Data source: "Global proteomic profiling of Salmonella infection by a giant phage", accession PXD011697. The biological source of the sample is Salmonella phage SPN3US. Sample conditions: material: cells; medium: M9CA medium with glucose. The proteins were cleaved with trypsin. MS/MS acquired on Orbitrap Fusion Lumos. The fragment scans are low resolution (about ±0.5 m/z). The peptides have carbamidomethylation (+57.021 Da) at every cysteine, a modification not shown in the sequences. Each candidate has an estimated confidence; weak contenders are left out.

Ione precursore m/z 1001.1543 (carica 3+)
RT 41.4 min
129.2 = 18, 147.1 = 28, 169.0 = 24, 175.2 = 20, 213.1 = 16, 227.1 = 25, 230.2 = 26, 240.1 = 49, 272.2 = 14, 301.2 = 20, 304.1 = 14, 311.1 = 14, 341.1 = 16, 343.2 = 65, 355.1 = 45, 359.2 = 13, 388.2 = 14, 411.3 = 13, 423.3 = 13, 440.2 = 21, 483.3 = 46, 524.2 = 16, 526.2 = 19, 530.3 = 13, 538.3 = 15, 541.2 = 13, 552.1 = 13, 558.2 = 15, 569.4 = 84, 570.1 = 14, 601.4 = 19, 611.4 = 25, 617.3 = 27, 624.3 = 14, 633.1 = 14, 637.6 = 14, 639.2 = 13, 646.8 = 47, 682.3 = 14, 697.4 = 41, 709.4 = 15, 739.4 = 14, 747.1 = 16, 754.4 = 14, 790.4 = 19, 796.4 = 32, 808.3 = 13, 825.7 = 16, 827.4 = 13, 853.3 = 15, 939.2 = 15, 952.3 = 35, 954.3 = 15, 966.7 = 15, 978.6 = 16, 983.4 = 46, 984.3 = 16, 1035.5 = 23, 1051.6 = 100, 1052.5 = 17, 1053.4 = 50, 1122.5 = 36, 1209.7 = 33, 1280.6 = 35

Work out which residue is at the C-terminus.
The residue is lysine (K).

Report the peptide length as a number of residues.
Residue count: 29.

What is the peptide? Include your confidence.
GNETQHEGVTPAAAETQASAPEQKPEPVK
Posterior probability: 99%
Other candidates: -

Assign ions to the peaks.
129.2 -> y1-H2O | 147.1 -> y1 | 301.2 -> b3 | 343.2 -> y3 | 530.3 -> b5 | 569.4 -> y5 | 611.4 -> b12++ | 646.8 -> b13++ | 682.3 -> b14++ | 697.4 -> y6 | 796.4 -> b7 | 808.3 -> y7-NH3 | 853.3 -> b8 | 952.3 -> b9 | 954.3 -> y8 | 1035.5 -> b10-H2O | 1051.6 -> y9 | 1052.5 -> y9 13C | 1053.4 -> b10 | 1122.5 -> y10 | 1209.7 -> y11 | 1280.6 -> y12

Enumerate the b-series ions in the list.
b3, b5, b7, b8, b9, b10, b12, b13 and b14.